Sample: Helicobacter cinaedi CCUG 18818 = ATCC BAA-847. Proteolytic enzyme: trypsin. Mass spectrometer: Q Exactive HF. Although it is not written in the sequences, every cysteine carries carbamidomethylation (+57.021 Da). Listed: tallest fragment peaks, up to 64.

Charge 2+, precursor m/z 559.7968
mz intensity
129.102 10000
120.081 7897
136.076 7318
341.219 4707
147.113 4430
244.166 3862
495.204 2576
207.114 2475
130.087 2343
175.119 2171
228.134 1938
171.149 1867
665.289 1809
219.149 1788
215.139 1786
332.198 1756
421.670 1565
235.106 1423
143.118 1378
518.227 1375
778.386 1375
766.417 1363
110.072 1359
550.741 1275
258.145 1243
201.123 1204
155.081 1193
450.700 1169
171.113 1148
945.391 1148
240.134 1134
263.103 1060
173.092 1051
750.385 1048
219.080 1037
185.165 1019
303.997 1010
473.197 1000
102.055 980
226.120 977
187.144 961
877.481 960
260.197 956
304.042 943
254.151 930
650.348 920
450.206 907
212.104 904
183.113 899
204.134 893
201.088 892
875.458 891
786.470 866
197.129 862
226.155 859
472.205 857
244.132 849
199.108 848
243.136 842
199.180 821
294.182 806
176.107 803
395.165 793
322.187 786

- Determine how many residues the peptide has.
  Residues: 9.

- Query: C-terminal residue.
  Lysine (K)

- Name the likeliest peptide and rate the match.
  [-17.0265]-QYKDFLPPK (confidence 99%)

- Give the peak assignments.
  120.081 imm F, 129.102 y1-18, 130.087 y1-17, 136.076 imm Y, 147.113 y1, 226.155 y2-18, 244.166 y2, 341.219 y3, 518.227 b4, 665.289 b5, 750.385 a6, 778.386 b6